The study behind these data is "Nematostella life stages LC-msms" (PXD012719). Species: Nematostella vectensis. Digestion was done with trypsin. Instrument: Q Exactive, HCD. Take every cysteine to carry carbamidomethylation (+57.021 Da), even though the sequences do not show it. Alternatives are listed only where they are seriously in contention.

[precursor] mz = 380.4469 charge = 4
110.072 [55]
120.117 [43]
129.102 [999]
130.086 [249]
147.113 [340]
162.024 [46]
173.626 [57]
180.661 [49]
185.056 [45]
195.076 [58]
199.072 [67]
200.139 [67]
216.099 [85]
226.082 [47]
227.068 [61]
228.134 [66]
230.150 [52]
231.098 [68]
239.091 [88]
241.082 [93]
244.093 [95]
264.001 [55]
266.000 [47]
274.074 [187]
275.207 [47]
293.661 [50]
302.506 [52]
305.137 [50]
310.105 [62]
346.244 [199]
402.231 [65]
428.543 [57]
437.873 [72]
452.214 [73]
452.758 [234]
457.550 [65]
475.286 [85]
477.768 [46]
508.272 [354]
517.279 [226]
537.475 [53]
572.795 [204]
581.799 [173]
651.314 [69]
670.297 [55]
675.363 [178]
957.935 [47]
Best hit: INEEETKAEEAKK (prob. 99%)
Mods: none | Elemental formula: C63H107N17O26 | Calculated monoisotopic mass: 1517.7573 Da | Mass error: +0.8 ppm | Cleavages seen: 10 of 12 | From protein: Proteasome subunit alpha type-4 (NEMVEDRAFT_v1g148426, A7T700) | Position in protein: 135-147 | Order taken from the database: I1-N2, A8-E9
Matched peaks:
129.102 y1-H2O
130.086 y1-NH3
147.113 y1
173.626 y3²⁺
200.139 a2
216.099 internal-NE-CO
226.082 internal-NE-H2O
228.134 b2
230.150 internal-TK
231.098 internal-ET
244.093 internal-NE
275.207 y2
293.661 y5-H2O²⁺
346.244 y3
402.231 y7²⁺
452.758 y8²⁺
475.286 y4
508.272 y9-H2O²⁺
517.279 y9²⁺
572.795 y10-H2O²⁺
581.799 y10²⁺
675.363 y6